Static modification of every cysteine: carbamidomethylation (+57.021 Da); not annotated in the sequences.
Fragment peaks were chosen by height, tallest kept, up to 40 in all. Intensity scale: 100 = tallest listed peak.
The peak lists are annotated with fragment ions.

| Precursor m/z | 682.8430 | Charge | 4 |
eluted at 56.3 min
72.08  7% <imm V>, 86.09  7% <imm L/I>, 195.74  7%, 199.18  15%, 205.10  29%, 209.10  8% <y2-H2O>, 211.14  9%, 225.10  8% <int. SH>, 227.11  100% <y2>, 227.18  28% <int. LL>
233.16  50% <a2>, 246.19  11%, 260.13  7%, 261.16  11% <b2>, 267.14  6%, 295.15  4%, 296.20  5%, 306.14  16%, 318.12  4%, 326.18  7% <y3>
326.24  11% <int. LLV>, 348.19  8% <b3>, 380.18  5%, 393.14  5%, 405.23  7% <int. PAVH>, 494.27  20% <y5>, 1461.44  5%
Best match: FLSHCLLVTLACHHPAEFTPAVHA
Posterior probability: 60%
Not ruled out: another sequence or form [40%]

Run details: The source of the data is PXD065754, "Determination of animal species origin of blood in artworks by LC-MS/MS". The sample: extract: tryptic peptide digest. Enzyme used for proteolysis: trypsin. Acquisition instrument: timsTOF HT.